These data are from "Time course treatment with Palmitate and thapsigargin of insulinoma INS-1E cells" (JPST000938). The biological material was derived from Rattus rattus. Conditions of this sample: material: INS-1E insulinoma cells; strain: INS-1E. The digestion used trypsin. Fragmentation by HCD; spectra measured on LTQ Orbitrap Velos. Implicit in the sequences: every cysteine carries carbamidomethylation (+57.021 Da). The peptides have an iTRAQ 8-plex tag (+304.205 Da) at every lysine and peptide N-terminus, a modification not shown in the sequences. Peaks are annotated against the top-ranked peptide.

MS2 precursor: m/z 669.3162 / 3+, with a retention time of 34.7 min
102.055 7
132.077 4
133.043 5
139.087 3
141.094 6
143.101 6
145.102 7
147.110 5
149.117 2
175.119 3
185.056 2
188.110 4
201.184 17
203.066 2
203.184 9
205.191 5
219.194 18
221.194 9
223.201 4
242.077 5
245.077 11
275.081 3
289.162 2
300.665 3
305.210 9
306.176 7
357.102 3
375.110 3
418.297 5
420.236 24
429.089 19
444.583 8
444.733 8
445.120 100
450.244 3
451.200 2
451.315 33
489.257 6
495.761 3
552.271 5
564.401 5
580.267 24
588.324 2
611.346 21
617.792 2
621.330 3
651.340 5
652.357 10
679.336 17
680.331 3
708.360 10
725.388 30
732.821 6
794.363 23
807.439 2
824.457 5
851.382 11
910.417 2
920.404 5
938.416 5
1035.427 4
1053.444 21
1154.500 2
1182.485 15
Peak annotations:
451.32 y1 +K
611.35 y2 +C
306.18 y2++
725.39 y3 +N
824.46 y4 +V
420.24 b1 +D
580.27 b2 +C
679.34 b3 +V
794.36 b4 +D
851.38 b5 +G
938.42 b6 +S
1053.44 b7 +D
1182.49 b8 +E
708.36 y3-NH3
920.40 b6-H2O
1035.43 b7-H2O
552.27 a2
651.34 a3
910.42 a6
1154.50 a8
185.06 int(SD-H2O)
203.07 int(SD)
245.08 int(DE)
275.08 int(NC)
375.11 int(DGSD)
102.06 imm. E
133.04 imm. C(cam)
305.21 intact tag
680.33 b3 iso1
Top hit: DCVDGSDEVNCK
ID confidence: 99%
Formula: C66[13C]14H132N22[15N]2O31S2
Monoisotopic mass: 2004.9342 Da
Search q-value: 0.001
From protein: Very low-density lipoprotein receptor (Vldlr, P98166)
Precursor neutral mass: 2004.927 Da